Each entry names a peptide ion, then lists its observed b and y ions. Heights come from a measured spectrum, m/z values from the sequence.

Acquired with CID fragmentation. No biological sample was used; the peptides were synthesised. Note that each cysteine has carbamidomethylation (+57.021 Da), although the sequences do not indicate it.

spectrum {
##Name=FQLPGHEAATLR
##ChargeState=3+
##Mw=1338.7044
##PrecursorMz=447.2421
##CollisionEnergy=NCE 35
     Mass intensity annotation
  175.119         4        y1
  195.129         1      y3^2
  266.166         1      y5^2
  276.134       392        b2
  288.203         6        y2
  330.687         2      y6^2
  340.679        18      b6^2
  389.218       137        b3
  389.251       137        y3
  399.217        33      y7^2
  405.201        30      b7^2
  427.728        21      y8^2
  440.719         7      b8^2
  460.288        24        y4
  476.238       852      b9^2
  476.254       852      y9^2
  486.271         1        b4
  531.325        43        y5
  532.796       999     y10^2
  543.293         1        b5
  596.825        57     y11^2
  660.367        33        y6
  680.352         4        b6
  797.426         2        y7
  854.448         6        y8
  880.431         1        b8
  951.468         3        b9
  951.501         3        y9
}

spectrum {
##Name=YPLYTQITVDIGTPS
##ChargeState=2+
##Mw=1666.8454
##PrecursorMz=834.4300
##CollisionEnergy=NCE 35
     Mass intensity annotation
  261.123         7        b2
  361.172        48        y4
  374.207         9        b3
  474.256        31        y5
  537.271        17        b4
  589.283       144        y6
  638.318        81        b5
  688.351       152        y7
  766.377       588        b6
  789.399       709        y8
  879.461       271        b7
  902.483       103        y9
  980.509       125        b8
 1079.577       307        b9
 1131.589        66       y11
 1194.604        89       b10
 1294.652        26       y12
 1307.688       292       b11
 1364.710        44       b12
 1407.737        43       y13
 1465.757       999       b13
}

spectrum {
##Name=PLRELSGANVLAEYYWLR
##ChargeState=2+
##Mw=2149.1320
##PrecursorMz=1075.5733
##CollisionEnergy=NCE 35
     Mass intensity annotation
  367.245        79        b3
  469.756        35      b9^2
  474.282        54        y3
  496.288        54        b4
  519.291        40     b10^2
  575.833        38     b11^2
  609.372        74        b5
  611.351        30     b12^2
  637.346       107        y4
  675.872        51     b13^2
  696.404        67        b6
  699.364        12     y11^2
  753.425        68        b7
  757.404        17     b14^2
  771.391        32     y13^2
  800.409       999        y5
  824.462        92        b8
  838.936        47     b15^2
  892.454        21     y15^2
  929.452       185        y6
  931.975        73     b16^2
  938.505       260        b9
  970.505       260     y16^2
  988.517       133     b17^2
 1000.489       390        y7
 1027.047       156     y17^2
 1037.574       177       b10
 1113.573       331        y8
 1150.658       196       b11
 1212.641       173        y9
 1221.695       189       b12
 1326.684       223       y10
 1350.738       821       b13
 1397.721       110       y11
 1454.743       363       y12
 1513.801       155       b14
 1541.775       413       y13
 1654.859       245       y14
 1676.864       201       b15
 1783.901       282       y15
 1862.944        78       b16
 1940.002         2       y16
 1976.028       290       b17
}

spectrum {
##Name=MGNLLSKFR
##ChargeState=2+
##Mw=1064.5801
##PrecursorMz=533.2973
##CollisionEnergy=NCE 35
     Mass intensity annotation
  175.119        67        y1
  189.069        25        b2
  269.161         2      y4^2
  303.112       358        b3
  322.187       215        y2
  325.703        15      y5^2
  382.245        58      y6^2
  416.196       174        b4
  439.266       269      y7^2
  446.241        14      b8^2
  450.282       189        y3
  467.777       331      y8^2
  529.280         1        b5
  537.314       126        y4
  616.312        32        b6
  650.398       999        y5
  744.407        30        b7
  763.482       204        y6
  877.525        79        y7
  891.476        72        b8
  934.547       121        y8
}

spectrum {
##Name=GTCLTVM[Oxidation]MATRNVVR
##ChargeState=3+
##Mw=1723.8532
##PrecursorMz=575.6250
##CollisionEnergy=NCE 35
     Mass intensity annotation
  175.119        88        y1
  187.132        13      y3^2
  244.153        29      y4^2
  274.187        76        y2
  319.107       121        b3
  322.204        19      y5^2
  372.727       107      y6^2
  373.256       107        y3
  408.246        48      y7^2
  432.191        70        b4
  473.766        40      y8^2
  487.299       143        y4
  533.239       188        b5
  547.284       358      y9^2
  596.818       260     y10^2
  619.788        50     b11^2
  632.307        60        b6
  643.400        15        y5
  647.342       999     y11^2
  703.884       759     y12^2
  726.344        68     b13^2
  744.448        39        y6
  775.878       119     b14^2
  779.343        38        b7
  783.899       626     y13^2
  815.485        42        y7
  834.423        25     y14^2
  910.383        23        b8
  946.525        15        y8
  981.420        27        b9
 1082.468         4       b10
}